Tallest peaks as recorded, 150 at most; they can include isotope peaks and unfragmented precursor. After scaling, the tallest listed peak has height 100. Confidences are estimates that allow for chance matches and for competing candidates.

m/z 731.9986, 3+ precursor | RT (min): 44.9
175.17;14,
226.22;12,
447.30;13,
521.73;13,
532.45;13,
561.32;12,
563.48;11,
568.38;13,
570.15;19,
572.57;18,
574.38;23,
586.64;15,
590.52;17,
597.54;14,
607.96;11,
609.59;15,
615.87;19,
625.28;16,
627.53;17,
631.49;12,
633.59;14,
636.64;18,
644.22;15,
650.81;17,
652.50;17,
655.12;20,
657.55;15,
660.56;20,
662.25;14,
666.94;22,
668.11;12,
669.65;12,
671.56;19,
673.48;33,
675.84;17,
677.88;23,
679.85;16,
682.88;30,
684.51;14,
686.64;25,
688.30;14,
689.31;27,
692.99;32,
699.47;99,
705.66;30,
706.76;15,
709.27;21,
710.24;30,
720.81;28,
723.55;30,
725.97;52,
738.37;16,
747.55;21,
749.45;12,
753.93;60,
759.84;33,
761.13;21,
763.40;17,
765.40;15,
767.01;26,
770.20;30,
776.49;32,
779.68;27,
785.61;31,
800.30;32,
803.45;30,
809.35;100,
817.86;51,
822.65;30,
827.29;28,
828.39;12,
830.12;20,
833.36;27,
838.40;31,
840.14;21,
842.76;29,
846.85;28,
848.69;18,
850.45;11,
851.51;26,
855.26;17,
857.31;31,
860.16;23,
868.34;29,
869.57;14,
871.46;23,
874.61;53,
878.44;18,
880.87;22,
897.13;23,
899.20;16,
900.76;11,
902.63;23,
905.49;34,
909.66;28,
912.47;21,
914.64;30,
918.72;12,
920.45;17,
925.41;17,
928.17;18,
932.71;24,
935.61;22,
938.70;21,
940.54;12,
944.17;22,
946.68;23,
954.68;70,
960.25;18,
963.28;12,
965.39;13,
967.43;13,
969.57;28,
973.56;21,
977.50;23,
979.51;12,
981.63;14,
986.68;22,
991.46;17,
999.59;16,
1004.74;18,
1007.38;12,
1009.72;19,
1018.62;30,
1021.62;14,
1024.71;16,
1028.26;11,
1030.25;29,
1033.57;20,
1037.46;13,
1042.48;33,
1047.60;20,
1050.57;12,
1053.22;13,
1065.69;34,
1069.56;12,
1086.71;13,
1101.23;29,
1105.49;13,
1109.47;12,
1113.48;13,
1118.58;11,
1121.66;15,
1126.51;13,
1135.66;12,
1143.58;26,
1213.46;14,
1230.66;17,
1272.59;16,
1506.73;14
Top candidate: TGQC(cam)IQSFETHESDVNSVR
Confidence: 0.99
Modified residues: carbamidomethylation on C4; Calculated mass: 2192.9757 Da; Precursor mass error: -0.8 ppm; Backbone bonds with an ion: 13 of 18; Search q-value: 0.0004; Protein: Guanine nucleotide-binding protein subunit beta-5 (GNB5, A0ABM5EXU8); Residues: 270-288; Species: Pogona vitticeps; Precursor neutral mass: 2192.974 Da
Fragment matches: 175.17 (y1), 447.30 (b4), 521.73 (y9^2), 572.57 (y10^2), 574.38 (y5), 688.30 (b6), 689.31 (y6), 725.97 (p-H2O^3), 776.49 (y7), 817.86 (y14^2), 874.61 (y15^2), 905.49 (y8), 954.68 (y16^2), 1018.62 (y17^2), 1042.48 (y9), 1143.58 (y10), 1272.59 (y11), 1506.73 (y13)

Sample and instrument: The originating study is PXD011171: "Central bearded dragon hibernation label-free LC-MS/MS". Sample: Pogona vitticeps. Protease used: trypsin. Measured on Orbitrap Fusion Lumos. The fragment scans are low resolution (about ±0.5 m/z).